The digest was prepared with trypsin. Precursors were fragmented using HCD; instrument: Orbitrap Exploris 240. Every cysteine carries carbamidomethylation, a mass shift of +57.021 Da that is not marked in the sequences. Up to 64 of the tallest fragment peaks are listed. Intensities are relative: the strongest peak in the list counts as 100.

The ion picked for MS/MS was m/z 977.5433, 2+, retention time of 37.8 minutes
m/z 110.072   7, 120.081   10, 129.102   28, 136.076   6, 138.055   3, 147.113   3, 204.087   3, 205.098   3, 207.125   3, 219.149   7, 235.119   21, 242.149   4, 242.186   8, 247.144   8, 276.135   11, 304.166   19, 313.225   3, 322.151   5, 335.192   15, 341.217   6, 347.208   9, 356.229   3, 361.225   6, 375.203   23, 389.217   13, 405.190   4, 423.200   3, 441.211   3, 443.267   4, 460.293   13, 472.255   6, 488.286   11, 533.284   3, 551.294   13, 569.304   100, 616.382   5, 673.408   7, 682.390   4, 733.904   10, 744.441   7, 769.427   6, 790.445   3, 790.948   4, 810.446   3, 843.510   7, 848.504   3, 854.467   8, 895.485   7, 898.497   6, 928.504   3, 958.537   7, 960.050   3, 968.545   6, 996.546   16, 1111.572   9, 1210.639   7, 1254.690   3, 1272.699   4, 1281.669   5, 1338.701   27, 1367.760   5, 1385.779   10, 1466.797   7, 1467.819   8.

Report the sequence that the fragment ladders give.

A neutral mass of 1953.072 Da follows from the precursor at m/z 977.5433 with charge 2+.

y series | from C-terminus | start H2O + H+ (19.018):
y1 147.113: +128.095 = K
y3 335.192: +188.079 = tentatively G + M, or S + T, order unknown
y4 472.255: +137.063 = H
y5 569.304: +97.049 = P
y6 682.390: +113.086 = L/I
y7 769.427: +87.037 = S
y ion 996.546: +227.119 = tentatively A + R, or L/I + N, or Q + V, order unknown
y ion 1111.572: +115.026 = D
y ion 1210.639: +99.067 = V
y ion 1281.669: +71.030 = A
y ion 1338.701: +57.032 = G
y ion 1466.797: +128.096 = K
From the last y ion to the whole peptide (MH+): 487.28 = residues not identified by this step

The b-ion series, read from the N-terminus, with a start of 1.007 (one proton):
b2 247.144: +246.137 = tentatively F + V, order unknown
b3 304.166: +57.022 = G
b4 375.203: +71.037 = A
b5 488.286: +113.083 = L/I
b6 616.382: +128.096 = K
b7 673.408: +57.026 = G
b8 744.441: +71.033 = A
b9 843.510: +99.069 = V
b10 958.537: +115.027 = D
b ion 1272.699: +314.162 = tentatively K + W, order unknown
b ion 1385.779: +113.080 = L/I

These steps get as far as <246.137>GALKGAVD<227.119>SLPH<188.079>K, leaving the gaps open. Leu and Ile weigh the same, so both are written L.

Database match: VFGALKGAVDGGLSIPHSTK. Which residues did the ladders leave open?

Gap 246.137 -> VF (246.137)
Gap 227.119 -> GGL (227.127)
Gap 188.079 -> ST (188.080)
Peptide mass: 1953.068 Da (calculated).

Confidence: 99%
Peak identities: y5 (569.304), y1-H2O (129.102), y14 (1338.701), b4 (375.203), int(PH) (235.119), b3 (304.166), y10 (996.546), y3 (335.192), a5 (460.293), int(FGAL) (389.217), y5-H2O (551.294), b5 (488.286), int(FGA) (276.135), b15 (1385.779), immonium F (120.081), y15²⁺ (733.904), y11 (1111.572), a4 (347.208), int(LK) (242.186), y18²⁺ (854.467), b2 (247.144), b10 (958.537), b7 (673.408), b8 (744.441), y15 (1466.797), a2 (219.149), immonium H (110.072), b9 (843.510), b19-H2O²⁺ (895.485), y12 (1210.639), y4 (472.255), p-H2O²⁺ (968.545), y7 (769.427), b15-H2O (1367.760), b6 (616.382), int(PHS) (322.151), y13 (1281.669), int(GAL) (242.149), b14 (1272.699), y16²⁺ 13C (790.948), y6 (682.390), int(PH-CO) (207.125), y16²⁺ (790.445), int(PHST) (423.200), y1 (147.113), int(ALK) (313.225), b17²⁺ (810.446), b14-H2O (1254.690), int(FG) (205.098), int(KGAV) (356.229)